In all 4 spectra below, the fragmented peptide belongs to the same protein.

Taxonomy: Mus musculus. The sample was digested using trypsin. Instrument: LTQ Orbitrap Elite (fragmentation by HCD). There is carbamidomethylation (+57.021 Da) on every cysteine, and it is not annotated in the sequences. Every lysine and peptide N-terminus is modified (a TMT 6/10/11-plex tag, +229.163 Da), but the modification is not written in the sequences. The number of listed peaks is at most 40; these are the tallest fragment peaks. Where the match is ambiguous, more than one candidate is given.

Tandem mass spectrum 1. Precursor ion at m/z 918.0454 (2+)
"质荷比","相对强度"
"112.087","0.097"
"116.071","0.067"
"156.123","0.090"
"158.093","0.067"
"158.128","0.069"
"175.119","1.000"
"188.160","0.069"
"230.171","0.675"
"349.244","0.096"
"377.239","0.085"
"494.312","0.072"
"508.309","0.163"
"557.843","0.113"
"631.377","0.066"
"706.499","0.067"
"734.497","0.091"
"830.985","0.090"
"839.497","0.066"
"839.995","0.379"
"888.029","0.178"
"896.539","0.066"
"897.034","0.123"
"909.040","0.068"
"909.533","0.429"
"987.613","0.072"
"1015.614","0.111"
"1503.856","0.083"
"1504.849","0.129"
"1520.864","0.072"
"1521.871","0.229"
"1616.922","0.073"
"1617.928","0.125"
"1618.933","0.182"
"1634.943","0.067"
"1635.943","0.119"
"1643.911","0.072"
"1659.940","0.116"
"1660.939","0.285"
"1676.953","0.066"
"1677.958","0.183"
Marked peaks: 112.09 immonium R-NH3, 158.09 y1-NH3+, 175.12 y1+, 230.17 cleaved tag, 349.24 a1+, 377.24 b1+, 557.84 b6++, 631.38 b7++, 706.50 a2+, 734.50 b2+, 830.99 b11++, 909.04 parent-H2O++, 909.53 parent-NH3++, 987.61 a5+, 1015.61 b5+
ID: FKGSHVFTAARR [0.99]

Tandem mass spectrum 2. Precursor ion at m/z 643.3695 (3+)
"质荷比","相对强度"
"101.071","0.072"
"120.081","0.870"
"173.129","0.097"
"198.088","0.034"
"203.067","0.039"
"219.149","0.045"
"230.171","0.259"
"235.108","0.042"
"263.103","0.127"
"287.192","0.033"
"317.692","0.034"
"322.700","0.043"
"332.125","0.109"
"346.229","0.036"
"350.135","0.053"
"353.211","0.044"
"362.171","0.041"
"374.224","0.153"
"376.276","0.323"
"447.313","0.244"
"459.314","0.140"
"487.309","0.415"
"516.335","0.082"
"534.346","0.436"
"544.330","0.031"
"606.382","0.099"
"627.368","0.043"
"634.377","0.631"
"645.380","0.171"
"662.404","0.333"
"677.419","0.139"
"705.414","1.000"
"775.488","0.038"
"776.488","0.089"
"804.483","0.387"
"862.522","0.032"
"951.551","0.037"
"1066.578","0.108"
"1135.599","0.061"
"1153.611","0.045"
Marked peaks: 101.07 immonium Q, 120.08 immonium F, 203.07 DS internal, 230.17 cleaved tag, 235.11 FD-CO internal, 263.10 FD internal, 287.19 b1+, 322.70 y4-H2O++, 332.13 FDS-H2O internal, 346.23 a2+, 350.14 FDS internal, 362.17 VFD internal, 374.22 b2+, 376.28 y1+, 447.31 y2+, 459.31 a3+, 487.31 b3+, 516.34 y3-H2O+, 534.35 y3+, 606.38 a4+, 634.38 b4+, 645.38 y4-NH3+, 662.40 y4+, 677.42 a5+, 705.41 b5+, 775.49 y5+, 776.49 a6+, 804.48 b6+, 862.52 y6+, 951.55 b7+, 1066.58 b8+, 1135.60 b9-H2O+, 1153.61 b9+
ID: GSIFAVFDSIQSAK [0.99]

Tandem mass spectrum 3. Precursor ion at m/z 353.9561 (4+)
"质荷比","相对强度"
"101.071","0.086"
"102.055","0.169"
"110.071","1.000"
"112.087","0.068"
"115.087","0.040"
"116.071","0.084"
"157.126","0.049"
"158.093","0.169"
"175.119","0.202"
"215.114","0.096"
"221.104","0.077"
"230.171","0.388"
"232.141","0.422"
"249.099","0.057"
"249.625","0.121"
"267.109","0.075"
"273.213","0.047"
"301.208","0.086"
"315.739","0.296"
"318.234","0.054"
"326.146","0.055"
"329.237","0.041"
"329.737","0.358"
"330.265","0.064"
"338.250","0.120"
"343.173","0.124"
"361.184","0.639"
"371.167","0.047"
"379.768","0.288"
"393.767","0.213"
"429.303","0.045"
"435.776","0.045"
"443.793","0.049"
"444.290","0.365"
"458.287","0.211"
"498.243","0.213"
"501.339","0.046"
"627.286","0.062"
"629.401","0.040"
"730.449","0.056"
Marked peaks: 101.07 immonium Q, 102.06 immonium E, 110.07 immonium H, 112.09 immonium R-NH3, 158.09 y1-NH3+, 175.12 y1+, 215.11 y2-NH3+, 230.17 cleaved tag, 232.14 y2+, 249.10 EH-H2O internal, 249.63 y4++, 267.11 EH internal, 273.21 a1+, 301.21 b1+, 329.74 b2++, 343.17 y3-H2O+, 361.18 y3+, 393.77 b3++, 458.29 b4++, 498.24 y4+, 627.29 y5+
ID: AKQEHEGR [0.99]

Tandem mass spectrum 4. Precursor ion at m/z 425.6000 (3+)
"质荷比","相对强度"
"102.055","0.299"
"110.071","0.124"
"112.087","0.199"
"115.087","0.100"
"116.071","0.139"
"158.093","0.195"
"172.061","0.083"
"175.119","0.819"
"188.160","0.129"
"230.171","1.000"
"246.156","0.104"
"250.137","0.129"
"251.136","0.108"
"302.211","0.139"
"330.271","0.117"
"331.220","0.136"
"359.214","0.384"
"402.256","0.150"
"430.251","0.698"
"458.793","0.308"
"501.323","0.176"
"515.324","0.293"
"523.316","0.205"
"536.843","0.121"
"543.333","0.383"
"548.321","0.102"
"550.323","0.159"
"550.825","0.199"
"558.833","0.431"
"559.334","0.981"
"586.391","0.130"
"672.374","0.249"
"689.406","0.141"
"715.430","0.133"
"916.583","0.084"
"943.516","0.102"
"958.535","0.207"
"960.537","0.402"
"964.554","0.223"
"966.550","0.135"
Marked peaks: 102.06 immonium E, 112.09 immonium R-NH3, 158.09 y1-NH3+, 175.12 y1+, 230.17 cleaved tag, 246.16 y2+, 302.21 y3++, 331.22 a1+, 359.21 b1+, 402.26 a2+, 430.25 b2+, 458.79 y6++, 515.32 b5++, 543.33 b3+, 586.39 y3-NH3+, 672.37 b4+, 715.43 y4-NH3+, 916.58 y6+
ID: EALEKAR [0.99]

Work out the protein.
Lupus La protein homolog (Ssb, P32067).

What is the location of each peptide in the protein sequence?
GSIFAVFDSIQSAK (152-165), AKQEHEGR (207-214), EALEKAR (280-286), FKGSHVFTAARR (339-350).

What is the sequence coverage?
That is 41 of 415 residues, so 10%.